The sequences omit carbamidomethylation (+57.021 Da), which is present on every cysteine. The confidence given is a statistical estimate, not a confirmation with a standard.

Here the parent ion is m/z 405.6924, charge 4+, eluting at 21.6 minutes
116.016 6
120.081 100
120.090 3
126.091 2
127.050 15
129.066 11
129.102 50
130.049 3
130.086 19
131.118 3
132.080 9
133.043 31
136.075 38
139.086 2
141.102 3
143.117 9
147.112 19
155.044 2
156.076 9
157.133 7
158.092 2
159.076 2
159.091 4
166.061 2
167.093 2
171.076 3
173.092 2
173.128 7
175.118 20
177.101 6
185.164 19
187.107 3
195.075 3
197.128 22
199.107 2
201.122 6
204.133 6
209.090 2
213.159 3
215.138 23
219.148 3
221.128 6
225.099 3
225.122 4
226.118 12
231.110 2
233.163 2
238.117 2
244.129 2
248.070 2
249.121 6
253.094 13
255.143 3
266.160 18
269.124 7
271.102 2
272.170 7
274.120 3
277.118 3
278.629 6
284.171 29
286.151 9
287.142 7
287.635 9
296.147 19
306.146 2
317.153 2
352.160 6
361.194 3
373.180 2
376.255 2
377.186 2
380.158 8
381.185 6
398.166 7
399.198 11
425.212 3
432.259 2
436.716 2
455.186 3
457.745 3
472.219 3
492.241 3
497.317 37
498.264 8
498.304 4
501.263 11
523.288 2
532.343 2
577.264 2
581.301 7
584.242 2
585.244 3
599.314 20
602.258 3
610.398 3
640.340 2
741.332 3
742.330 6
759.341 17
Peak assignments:
| m/z | ion |
|---|---|
| 120.081 | imm. F |
| 129.102 | y(1)-H2O |
| 130.086 | y(1)-NH3 |
| 133.043 | imm. C(cam) |
| 147.112 | y(1) |
| 155.044 | b(2)-NH3 |
| 266.160 | y(2)-H2O |
| 272.170 | a(3) |
| 284.171 | y(2) |
| 352.160 | internal VDH |
| 381.185 | y(3)-H2O |
| 398.166 | b(4)-NH3 |
| 399.198 | y(3) |
| 436.716 | y(7) 2+ |
| 455.186 | b(5)-NH3 |
| 472.219 | b(5) |
| 498.264 | y(4) |
| 581.301 | y(5)-H2O |
| 599.314 | y(5) |
| 602.258 | b(6)-NH3 |
| 741.332 | y(6)-H2O |
| 759.341 | y(6) |
Top hit: GNKDGFEICTVDHK
Confidence: 99%
Theoretical neutral mass: 1618.7410 Da; Precursor error: -0.3 ppm; Share of listed intensity explained: 43%; Bonds covered: 8 of 13; Organism: Phaeodactylum tricornutum; Precursor neutral mass: 1618.740 Da; Order not shown by the fragments: G1-G5, F6-E7

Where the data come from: The sample was prepared from Phaeodactylum tricornutum. Recorded for this sample: material: cells. Peptides were generated by digestion with trypsin. Acquisition was done on Q Exactive Plus.